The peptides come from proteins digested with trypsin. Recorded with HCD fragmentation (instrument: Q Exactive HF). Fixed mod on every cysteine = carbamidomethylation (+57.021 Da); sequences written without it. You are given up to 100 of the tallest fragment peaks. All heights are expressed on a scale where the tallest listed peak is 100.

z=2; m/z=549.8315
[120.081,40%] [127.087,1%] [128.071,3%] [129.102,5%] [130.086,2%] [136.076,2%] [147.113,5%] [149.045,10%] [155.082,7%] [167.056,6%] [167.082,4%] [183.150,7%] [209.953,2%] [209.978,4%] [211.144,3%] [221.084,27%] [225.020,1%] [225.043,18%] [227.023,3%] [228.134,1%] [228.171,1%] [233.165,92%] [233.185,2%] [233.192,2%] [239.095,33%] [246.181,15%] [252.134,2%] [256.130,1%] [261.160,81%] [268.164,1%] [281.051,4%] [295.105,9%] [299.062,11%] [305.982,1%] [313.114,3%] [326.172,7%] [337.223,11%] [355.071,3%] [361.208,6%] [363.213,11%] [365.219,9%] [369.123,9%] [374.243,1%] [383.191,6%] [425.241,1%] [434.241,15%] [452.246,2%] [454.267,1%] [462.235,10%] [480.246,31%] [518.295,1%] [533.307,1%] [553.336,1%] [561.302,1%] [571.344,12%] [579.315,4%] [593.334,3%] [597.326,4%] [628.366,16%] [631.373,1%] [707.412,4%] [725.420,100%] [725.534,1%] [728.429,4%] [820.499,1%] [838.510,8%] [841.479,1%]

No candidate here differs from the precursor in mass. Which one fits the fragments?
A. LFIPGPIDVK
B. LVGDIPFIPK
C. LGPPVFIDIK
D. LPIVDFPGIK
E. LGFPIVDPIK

LFIPGPIDVK (A). Counting the matched b and y ions gives 10 for A, 1 for B, 3 for C, 2 for D and 2 for E.

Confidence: 99%
Peaks accounted for: y1 = 147.11, y2 = 246.18, y3 = 361.21, y5 = 571.34, y6 = 628.37, y7 = 725.42, y7++ = 363.21, y8 = 838.51, b2 = 261.16, b3 = 374.24, y1-H2O = 129.10, y1-NH3 = 130.09, y2-H2O = 228.17, y5-H2O = 553.34, y7-H2O = 707.41, y8-H2O = 820.50, a2 = 233.17, int. PG-CO = 127.09, int. PG = 155.08, int. IP-CO = 183.15, int. IP = 211.14, int. PGP = 252.13, int. IPG = 268.16, int. PID = 326.17, int. IPGP = 365.22, int. GPID = 383.19, int. PIDV = 425.24, int. PGPID = 480.25, int. PGPIDV = 579.32, immonium F = 120.08